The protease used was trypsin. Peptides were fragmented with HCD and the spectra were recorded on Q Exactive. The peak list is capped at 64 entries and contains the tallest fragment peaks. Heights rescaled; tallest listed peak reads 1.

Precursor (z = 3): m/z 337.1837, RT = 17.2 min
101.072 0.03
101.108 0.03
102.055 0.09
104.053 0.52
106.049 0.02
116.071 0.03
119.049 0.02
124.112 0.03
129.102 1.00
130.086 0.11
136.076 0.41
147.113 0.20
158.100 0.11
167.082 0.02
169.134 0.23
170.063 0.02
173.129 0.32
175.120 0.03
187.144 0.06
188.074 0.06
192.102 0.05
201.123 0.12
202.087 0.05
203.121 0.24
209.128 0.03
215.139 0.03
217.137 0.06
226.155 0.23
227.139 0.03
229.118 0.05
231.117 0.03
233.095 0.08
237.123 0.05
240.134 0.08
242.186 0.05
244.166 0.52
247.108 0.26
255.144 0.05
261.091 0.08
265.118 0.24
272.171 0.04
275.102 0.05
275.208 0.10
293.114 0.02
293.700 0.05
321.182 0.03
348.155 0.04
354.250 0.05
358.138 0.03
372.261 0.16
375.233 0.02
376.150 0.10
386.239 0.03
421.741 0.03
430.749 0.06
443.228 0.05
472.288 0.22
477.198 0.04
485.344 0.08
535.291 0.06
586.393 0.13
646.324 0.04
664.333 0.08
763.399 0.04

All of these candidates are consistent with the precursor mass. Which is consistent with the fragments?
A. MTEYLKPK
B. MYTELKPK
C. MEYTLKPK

Candidate C. The b and y ion matches total 5 for A, 4 for B and 8 for C.

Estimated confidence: 99%
Labelled peaks:
K immonium: 101.11
E immonium: 102.06
M immonium: 104.05
y1-H2O: 129.10
y1-NH3: 130.09
Y immonium: 136.08
y1: 147.11
y2-H2O: 226.16
y2-NH3: 227.14
a2: 233.10
y2: 244.17
b2: 261.09
y5++: 293.70
y3-H2O: 354.25
y3: 372.26
y6++: 375.23
y7-H2O++: 430.75
y4: 485.34
y5: 586.39